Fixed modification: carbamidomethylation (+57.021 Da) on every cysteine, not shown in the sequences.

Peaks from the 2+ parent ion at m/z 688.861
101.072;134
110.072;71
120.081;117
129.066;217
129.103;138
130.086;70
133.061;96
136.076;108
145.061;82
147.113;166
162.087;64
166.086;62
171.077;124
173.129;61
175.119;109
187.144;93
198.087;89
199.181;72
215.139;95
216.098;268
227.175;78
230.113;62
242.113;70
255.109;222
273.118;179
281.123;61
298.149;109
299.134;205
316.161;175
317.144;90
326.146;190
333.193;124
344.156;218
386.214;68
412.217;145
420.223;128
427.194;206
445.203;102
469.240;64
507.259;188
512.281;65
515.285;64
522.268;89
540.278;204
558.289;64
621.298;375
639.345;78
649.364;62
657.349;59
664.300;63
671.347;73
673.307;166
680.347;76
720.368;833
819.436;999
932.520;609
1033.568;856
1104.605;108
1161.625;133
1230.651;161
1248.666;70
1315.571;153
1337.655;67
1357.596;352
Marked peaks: y1+ = 147.113; y2+ = 333.193; y3+ = 420.223; y4+ = 507.259; y5+ = 621.298; y6+ = 720.368; y7+ = 819.436; y8+ = 932.520; y9+ = 1033.568; y10+ = 1104.605; y11+ = 1161.625; y12+ = 1248.666; b2+ = 129.066; b3+ = 216.098; b4+ = 273.118; b5+ = 344.156; b6+ = 445.203; b7+ = 558.289; y1-H2O+ = 129.103; y1-NH3+ = 130.086; y12-H2O+ = 1230.651; b3-H2O+ = 198.087; b4-H2O+ = 255.109; b5-H2O+ = 326.146; b6-H2O+ = 427.194; b7-H2O+ = 540.278; b8-H2O+ = 639.345; a2+ = 101.072; a5+ = 316.161; precursor-NH3++ = 680.347; int(SG) = 145.061; int(TL-CO) = 187.144; int(TL) = 215.139; int(GAT) = 230.113; int(SGAT) = 317.144
Top hit: GASGATLVVNSSWK (confidence 99%)
Calculated monoisotopic mass: 1375.7096 Da; Share of listed intensity explained: 73%; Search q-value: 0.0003; Order not fixed by the main ion series: G1-A2

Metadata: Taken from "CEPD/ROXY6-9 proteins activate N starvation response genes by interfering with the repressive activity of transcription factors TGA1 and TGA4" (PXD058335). The sample comes from Arabidopsis thaliana. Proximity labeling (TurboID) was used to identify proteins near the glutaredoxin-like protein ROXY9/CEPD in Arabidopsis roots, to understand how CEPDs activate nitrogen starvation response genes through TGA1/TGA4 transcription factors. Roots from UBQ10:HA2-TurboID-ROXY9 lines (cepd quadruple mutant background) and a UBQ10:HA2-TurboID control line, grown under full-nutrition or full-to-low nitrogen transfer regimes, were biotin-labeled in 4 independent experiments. Experimental condition: strain: Col-0; material: root; treatment: biotin 150 µM, 1 h; extract: streptavidin pull-down of biotinylated proteins. Cleavage enzyme: trypsin. The experiment used Q Exactive HF as its mass spectrometer. Fragments with a clear isotope pattern were recalculated as singly charged ions.